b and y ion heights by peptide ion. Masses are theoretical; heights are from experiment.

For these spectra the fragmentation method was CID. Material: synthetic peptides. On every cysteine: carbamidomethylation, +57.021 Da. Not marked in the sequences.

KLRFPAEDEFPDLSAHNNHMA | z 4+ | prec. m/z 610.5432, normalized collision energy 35
BEGIN PEAKS
221.095 <6> y2;
241.771 <6> y6 3+;
242.186 <6> b2;
265.450 <1> y7 3+;
273.182 <1> b4 2+;
281.501 <1> b7 3+;
293.624 <2> y5 2+;
294.461 <2> y8 3+;
319.843 <4> b8 3+;
332.156 <3> y9 3+;
357.227 <14> b6 2+;
358.154 <4> y3;
362.153 <7> y6 2+;
370.498 <3> y10 3+;
397.672 <15> y7 2+;
398.287 <7> b3;
402.849 <14> y11 3+;
441.188 <8> y8 2+;
444.231 <5> b11 3+;
451.872 <11> y12 3+;
472.197 <14> y4;
479.261 <38> b8 2+;
482.574 <9> b12 3+;
497.730 <53> y9 2+;
520.268 <33> b13 3+;
533.228 <11> y14 3+;
543.783 <82> b9 2+;
545.356 <31> b4;
549.279 <17> b14 3+;
555.243 <10> y10 2+;
572.958 <34> b15 3+;
586.240 <28> y5;
599.921 <42> y16 3+;
603.770 <46> y11 2+;
617.317 <14> b10 2+;
618.644 <7> b16 3+;
632.272 <10> y17 3+;
642.409 <5> b5;
656.659 <10> b17 3+;
665.843 <13> b11 2+;
677.304 <26> y12 2+;
681.295 <13> y18 3+;
694.673 <37> b18 3+;
713.446 <13> b6;
723.299 <100> y6;
723.357 <100> b12 2+;
733.329 <22> y19 3+;
741.825 <33> y13 2+;
771.024 <69> y20 3+;
784.039 <69> b20 3+;
823.415 <31> b14 2+;
842.488 <20> b7;
858.933 <15> b15 2+;
863.860 <15> y15 2+;
881.368 <8> y8;
899.378 <5> y16 2+;
927.463 <3> b16 2+;
957.515 <2> b8;
984.484 <7> b17 2+;
994.452 <11> y9;
1021.439 <1> y18 2+;
1041.506 <9> b18 2+;
1086.558 <2> b9;
1099.490 <1> y19 2+;
1109.479 <1> y10;
1206.532 <1> y11;
1233.626 <2> b10
END PEAKS

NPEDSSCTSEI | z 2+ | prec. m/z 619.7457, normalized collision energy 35
BEGIN PEAKS
212.103 <1> b2;
261.145 <9> y2;
341.146 <4> b3;
348.177 <13> y3;
449.224 <16> y4;
456.173 <5> b4;
543.205 <29> b5;
609.255 <11> y5;
630.237 <8> b6;
696.287 <23> y6;
783.319 <5> y7;
790.267 <21> b7;
891.315 <55> b8;
898.346 <8> y8;
978.347 <45> b9;
1027.388 <1> y9;
1107.390 <100> b10
END PEAKS

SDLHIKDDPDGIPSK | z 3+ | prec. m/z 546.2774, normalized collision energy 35
BEGIN PEAKS
166.102 <1> y3 2+;
203.066 <5> b2;
222.644 <1> y4 2+;
227.108 <1> b4 2+;
234.145 <4> y2;
251.155 <7> y5 2+;
283.650 <1> b5 2+;
316.150 <2> b3;
331.198 <37> y3;
347.698 <1> b6 2+;
357.195 <4> y7 2+;
414.709 <5> y8 2+;
462.725 <4> b8 2+;
472.222 <6> y9 2+;
501.303 <31> y5;
566.293 <14> b5;
568.765 <14> b10 2+;
592.812 <26> y11 2+;
597.275 <6> b11 2+;
616.330 <20> y6;
653.817 <13> b12 2+;
661.341 <24> y12 2+;
694.388 <3> b6;
702.344 <2> b13 2+;
713.383 <100> y7;
717.883 <15> y13 2+;
745.860 <9> b14 2+;
775.396 <2> y14 2+;
809.415 <4> b7;
828.410 <4> y8;
924.442 <57> b8;
943.437 <5> y9;
1021.495 <1> b9;
1071.532 <2> y10;
1136.522 <1> b10;
1184.616 <1> y11;
1193.543 <1> b11;
1306.627 <2> b12;
1321.675 <1> y12;
1403.680 <1> b13
END PEAKS

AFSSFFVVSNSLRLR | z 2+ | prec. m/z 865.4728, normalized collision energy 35
BEGIN PEAKS
288.203 <18> y2;
306.145 <5> b3;
393.177 <4> b4;
423.251 <9> y7 2+;
444.304 <12> y3;
472.785 <7> y8 2+;
522.320 <40> y9 2+;
540.245 <23> b5;
557.388 <11> y4;
644.420 <19> y5;
669.388 <48> y11 2+;
687.314 <65> b6;
712.904 <23> y12 2+;
721.875 <30> b13 2+;
756.420 <46> y13 2+;
758.463 <36> y6;
778.417 <11> b14 2+;
786.382 <33> b7;
845.495 <49> y7;
885.451 <15> b8;
944.564 <35> y8;
972.483 <4> b9;
1043.632 <74> y9;
1086.526 <1> b10;
1173.557 <100> b11;
1190.700 <23> y10;
1286.642 <4> b12;
1337.769 <5> y11;
1424.801 <6> y12;
1442.743 <35> b13;
1511.833 <5> y13;
1555.827 <64> b14
END PEAKS

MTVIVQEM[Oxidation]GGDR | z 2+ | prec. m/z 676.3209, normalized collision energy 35
BEGIN PEAKS
233.095 <3> b2;
290.146 <3> y2;
332.164 <11> b3;
340.637 <1> y6 2+;
347.167 <5> y3;
404.189 <19> y4;
404.666 <19> y7 2+;
445.248 <23> b4;
454.201 <3> y8 2+;
510.743 <3> y9 2+;
544.316 <22> b5;
551.224 <20> y5;
560.277 <21> y10 2+;
610.801 <7> y11 2+;
680.267 <1> y6;
801.417 <8> b7;
808.325 <82> y7;
907.394 <100> y8;
948.453 <8> b8;
1005.474 <3> b9;
1020.478 <44> y9;
1062.496 <4> b10;
1119.546 <12> y10;
1177.523 <6> b11;
1220.594 <2> y11
END PEAKS

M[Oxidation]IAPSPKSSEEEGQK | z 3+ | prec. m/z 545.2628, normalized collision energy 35
BEGIN PEAKS
261.127 <10> b2;
275.171 <1> y2;
295.643 <1> y5 2+;
332.164 <16> b3;
332.193 <16> y3;
360.164 <1> y6 2+;
371.202 <1> b7 2+;
403.680 <1> y7 2+;
414.718 <1> b8 2+;
429.217 <1> b4;
447.196 <1> y8 2+;
461.235 <1> y4;
511.243 <1> y9 2+;
516.249 <1> b5;
559.770 <5> y10 2+;
587.276 <1> b11 2+;
590.278 <1> y5;
603.286 <3> y11 2+;
613.301 <1> b6;
651.798 <80> b12 2+;
651.812 <80> y12 2+;
680.308 <1> b13 2+;
687.331 <100> y13 2+;
719.321 <1> y6;
741.396 <1> b7;
743.873 <7> y14 2+;
744.338 <7> b14 2+;
806.353 <1> y7;
828.428 <1> b8;
893.385 <2> y8;
915.460 <1> b9;
1021.480 <1> y9;
1044.503 <1> b10;
1118.532 <1> y10;
1173.546 <1> b11;
1205.564 <1> y11
END PEAKS

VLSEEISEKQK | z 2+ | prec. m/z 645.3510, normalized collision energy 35
BEGIN PEAKS
213.160 <8> b2;
275.171 <7> y2;
300.192 <5> b3;
310.174 <1> y5 2+;
403.266 <22> y3;
429.234 <2> b4;
431.237 <4> y7 2+;
495.759 <3> y8 2+;
532.309 <9> y4;
539.275 <100> y9 2+;
558.277 <9> b5;
572.298 <4> b10 2+;
595.817 <35> y10 2+;
619.341 <40> y5;
671.361 <6> b6;
732.425 <25> y6;
758.393 <3> b7;
861.468 <24> y7;
887.436 <9> b8;
990.510 <14> y8;
1015.531 <6> b9;
1077.542 <61> y9;
1143.589 <12> b10;
1190.626 <1> y10
END PEAKS

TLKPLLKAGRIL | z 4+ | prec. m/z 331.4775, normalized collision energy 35
BEGIN PEAKS
132.102 <1> y1;
201.147 <24> y3 2+;
215.139 <2> b2;
219.818 <1> y6 3+;
220.647 <1> b4 2+;
245.186 <1> y2;
257.513 <1> y7 3+;
265.176 <3> y5 2+;
265.521 <3> b7 3+;
277.189 <1> b5 2+;
289.201 <1> b8 3+;
308.208 <1> b9 3+;
329.224 <1> y6 2+;
333.731 <1> b6 2+;
343.234 <1> b3;
360.241 <2> b10 3+;
370.257 <40> y10 3+;
385.766 <10> y7 2+;
397.936 <7> b11 3+;
401.287 <1> y3;
407.952 <100> y11 3+;
433.297 <1> b8 2+;
440.287 <1> b4;
442.308 <6> y8 2+;
458.309 <2> y4;
461.808 <1> b9 2+;
490.834 <26> y9 2+;
529.346 <5> y5;
539.858 <1> b10 2+;
553.371 <1> b5;
554.882 <1> y10 2+;
657.441 <1> y6;
666.455 <1> b6;
770.525 <1> y7
END PEAKS

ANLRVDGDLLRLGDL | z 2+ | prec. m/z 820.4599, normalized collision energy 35
BEGIN PEAKS
247.129 <1> y2;
299.171 <1> b3;
304.150 <1> y3;
400.255 <1> y7 2+;
417.234 <1> y4;
421.212 <1> b8 2+;
455.272 <3> b4;
477.754 <1> b9 2+;
486.280 <1> y9 2+;
534.296 <1> b10 2+;
554.341 <1> b5;
573.336 <2> y5;
593.327 <1> y11 2+;
612.346 <7> b11 2+;
669.368 <41> b6;
671.378 <2> y12 2+;
686.420 <6> y6;
697.399 <1> b13 2+;
726.389 <1> b7;
727.920 <2> y13 2+;
754.913 <100> b14 2+;
784.941 <2> y14 2+;
799.504 <31> y7;
841.416 <38> b8;
914.531 <1> y8;
954.500 <4> b9;
971.552 <31> y9;
1067.584 <4> b10;
1086.579 <5> y10;
1185.647 <5> y11;
1223.686 <1> b11;
1336.770 <1> b12;
1393.791 <1> b13
END PEAKS

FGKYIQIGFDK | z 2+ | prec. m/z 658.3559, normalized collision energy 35
BEGIN PEAKS
205.097 <5> b2;
262.140 <13> y2;
290.160 <1> y5 2+;
333.192 <20> b3;
354.190 <10> y6 2+;
369.203 <7> b6 2+;
409.208 <13> y3;
454.255 <6> b8 2+;
466.230 <55> y4;
492.263 <4> y8 2+;
496.255 <51> b4;
527.790 <33> b9 2+;
556.311 <90> y9 2+;
579.314 <35> y5;
584.822 <24> y10 2+;
585.303 <35> b10 2+;
609.340 <36> b5;
707.372 <29> y6;
737.398 <15> b6;
820.456 <64> y7;
850.482 <37> b7;
907.504 <7> b8;
983.520 <100> y8;
1054.572 <27> b9;
1111.615 <2> y9;
1168.636 <4> y10;
1169.599 <36> b10
END PEAKS

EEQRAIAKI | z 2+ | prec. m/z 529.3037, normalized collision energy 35
BEGIN PEAKS
258.181 <1> y5 2+;
259.092 <2> b2;
260.197 <24> y2;
272.130 <1> b4 2+;
307.648 <1> b5 2+;
331.234 <19> y3;
364.190 <2> b6 2+;
387.151 <2> b3;
400.261 <41> y7 2+;
444.318 <8> y4;
463.756 <47> b8 2+;
464.782 <19> y8 2+;
515.355 <8> y5;
543.252 <4> b4;
614.289 <6> b5;
671.456 <3> y6;
727.373 <65> b6;
798.410 <100> b7;
799.515 <40> y7;
926.505 <9> b8;
928.557 <1> y8
END PEAKS

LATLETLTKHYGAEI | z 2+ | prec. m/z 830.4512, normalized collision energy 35
BEGIN PEAKS
261.145 <2> y2;
286.176 <6> b3;
332.182 <3> y3;
389.203 <1> y4;
399.260 <3> b4;
409.214 <2> y7 2+;
486.292 <2> b9 2+;
516.280 <3> y9 2+;
528.303 <4> b5;
552.266 <14> y5;
554.822 <4> b10 2+;
566.803 <4> y10 2+;
629.350 <7> b6;
631.325 <5> y11 2+;
636.353 <16> b11 2+;
664.864 <10> b12 2+;
687.867 <14> y12 2+;
689.325 <33> y6;
700.383 <29> b13 2+;
738.391 <29> y13 2+;
742.435 <10> b7;
764.904 <100> b14 2+;
773.909 <35> y14 2+;
817.420 <17> y7;
843.482 <2> b8;
918.468 <47> y8;
971.577 <3> b9;
1031.552 <20> y9;
1108.636 <2> b10;
1132.600 <40> y10;
1261.642 <19> y11;
1271.699 <13> b11;
1328.721 <2> b12;
1374.726 <4> y12;
1399.758 <3> b13;
1475.774 <3> y13;
1528.801 <1> b14;
1546.811 <1> y14
END PEAKS

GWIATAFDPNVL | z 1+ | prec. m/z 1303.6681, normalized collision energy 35
BEGIN PEAKS
428.229 <1> b4;
442.266 <2> y4;
529.277 <1> b5;
557.293 <2> y5;
600.314 <3> b6;
704.361 <3> y6;
747.382 <3> b7;
775.398 <1> y7;
862.409 <10> b8;
876.446 <3> y8;
947.483 <3> y9;
959.462 <1> b9;
1060.567 <2> y10;
1073.505 <11> b10;
1172.573 <100> b11
END PEAKS

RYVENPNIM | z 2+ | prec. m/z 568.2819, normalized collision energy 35
BEGIN PEAKS
263.142 <2> y2;
274.645 <1> b4 2+;
320.172 <1> b2;
377.185 <1> y3;
380.193 <1> b6 2+;
419.240 <1> b3;
437.214 <17> b7 2+;
474.238 <8> y4;
493.756 <100> b8 2+;
548.283 <3> b4;
588.281 <2> y5;
662.326 <13> b5;
717.324 <1> y6;
759.378 <1> b6;
816.392 <1> y7;
873.421 <12> b7;
979.455 <1> y8;
986.505 <8> b8
END PEAKS